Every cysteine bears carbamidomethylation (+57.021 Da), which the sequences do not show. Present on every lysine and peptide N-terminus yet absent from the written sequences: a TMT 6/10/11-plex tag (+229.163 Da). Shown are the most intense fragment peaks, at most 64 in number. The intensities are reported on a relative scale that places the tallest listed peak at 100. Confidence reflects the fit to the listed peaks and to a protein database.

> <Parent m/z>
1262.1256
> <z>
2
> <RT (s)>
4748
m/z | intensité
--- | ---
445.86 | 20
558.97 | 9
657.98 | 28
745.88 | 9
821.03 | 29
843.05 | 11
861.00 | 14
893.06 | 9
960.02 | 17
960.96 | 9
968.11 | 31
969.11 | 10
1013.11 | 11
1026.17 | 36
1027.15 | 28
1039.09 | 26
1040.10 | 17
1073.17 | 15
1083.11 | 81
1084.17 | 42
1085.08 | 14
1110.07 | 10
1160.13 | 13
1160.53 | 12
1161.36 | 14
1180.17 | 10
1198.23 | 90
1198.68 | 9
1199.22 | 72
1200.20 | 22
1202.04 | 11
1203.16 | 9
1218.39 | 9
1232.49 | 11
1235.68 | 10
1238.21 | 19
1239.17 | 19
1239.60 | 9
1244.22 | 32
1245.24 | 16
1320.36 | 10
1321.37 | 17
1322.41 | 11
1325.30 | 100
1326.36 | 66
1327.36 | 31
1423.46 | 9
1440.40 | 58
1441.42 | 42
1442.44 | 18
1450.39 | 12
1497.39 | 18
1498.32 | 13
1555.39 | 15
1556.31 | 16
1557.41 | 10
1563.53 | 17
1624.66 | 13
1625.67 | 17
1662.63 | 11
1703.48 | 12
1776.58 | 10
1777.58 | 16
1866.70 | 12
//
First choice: TDLVYFDN(deam)SPDYCVLDK
Confidence: very likely, 95%
Elemental formula: C108[13C]8H173N21[15N]2O37S
Theoretical neutral mass: 2522.2293 Da
From protein: Protein Wnt-2b (WNT2B, Q93097)
Taxon: Homo sapiens
Measured neutral mass: 2522.237 Da
Order not shown by the fragments: T1-D2, P10-D11, Y12-K17
Peak assignments:
445.86 b2
558.97 b3
657.98 b4
821.03 b5
968.11 b6
969.11 b6 isotope
1026.17 y6
1027.15 y6 isotope
1039.09 y15++
1083.11 b7
1084.17 b7 isotope
1180.17 b8-H2O
1198.23 b8
1238.21 y8
1239.17 y8 isotope
1325.30 y9
1326.36 y9 isotope
1440.40 y10
1441.42 y10 isotope
1497.39 b11
1498.32 b11 isotope
1555.39 y11
1556.31 y11 isotope

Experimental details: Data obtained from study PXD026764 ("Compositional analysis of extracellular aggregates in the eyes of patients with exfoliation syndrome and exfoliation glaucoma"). Sample origin: Homo sapiens. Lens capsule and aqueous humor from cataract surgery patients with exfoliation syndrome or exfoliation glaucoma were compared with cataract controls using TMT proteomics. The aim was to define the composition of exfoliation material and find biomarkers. Conditions of this sample: material: lens capsule; fraction: 21% acetonitrile elution step. The digesting enzyme was trypsin. The instrument in this experiment was Orbitrap Fusion; ions were fragmented by CID. Expect fragment mass errors of up to 0.5 m/z.